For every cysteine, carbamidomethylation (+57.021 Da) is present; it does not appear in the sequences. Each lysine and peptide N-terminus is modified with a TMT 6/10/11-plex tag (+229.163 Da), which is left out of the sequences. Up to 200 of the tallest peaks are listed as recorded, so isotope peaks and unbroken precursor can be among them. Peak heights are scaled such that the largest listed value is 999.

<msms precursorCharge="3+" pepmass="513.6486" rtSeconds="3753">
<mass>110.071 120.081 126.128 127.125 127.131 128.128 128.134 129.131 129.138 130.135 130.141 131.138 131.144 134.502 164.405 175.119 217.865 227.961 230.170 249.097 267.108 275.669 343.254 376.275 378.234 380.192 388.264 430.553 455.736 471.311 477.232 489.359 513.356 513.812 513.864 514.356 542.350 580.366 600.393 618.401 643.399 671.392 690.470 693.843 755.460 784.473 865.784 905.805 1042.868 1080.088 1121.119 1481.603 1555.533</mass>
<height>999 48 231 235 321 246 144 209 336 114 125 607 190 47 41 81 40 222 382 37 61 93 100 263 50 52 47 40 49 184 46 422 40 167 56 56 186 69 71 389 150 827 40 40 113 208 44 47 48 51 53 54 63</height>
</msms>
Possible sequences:
* LQAEIHELK	almost certain
PTMs: only the fixed ones
Error: +0.4 ppm
Backbone bonds with an ion: 8 of 8
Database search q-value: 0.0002
Taxon: Drosophila melanogaster
Order taken from the database: none
Assignments: y1 (376.275), y2 (489.359), y3 (618.401), y4 (755.460), y4²⁺ (378.234), b1 (343.254), b2 (471.311), b3 (542.350), b4 (671.392), b5 (784.473), y3-H2O (600.393), a4 (643.399), HE-H2O internal (249.097), HE internal (267.108), EIH internal (380.192), immonium H (110.071), tag ion (230.170), reporter ion (126.128), reporter ion (127.125), reporter ion (127.131), reporter ion (128.128), reporter ion (128.134), reporter ion (129.131), reporter ion (129.138), reporter ion (130.135), reporter ion (130.141), reporter ion (131.138), reporter ion (131.144)

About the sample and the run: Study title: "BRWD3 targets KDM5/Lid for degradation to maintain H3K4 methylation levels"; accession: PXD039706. The sample was sourced from Drosophila melanogaster. The sample: material: embryos; time: 18-24 h after egg laying; extract: anti-HA immunoprecipitation; mixed conditions: BRWD3-HA IP and Oregon-R control IP, 3 replicates each. The protease used was trypsin. Spectra were recorded on Orbitrap Fusion using HCD fragmentation.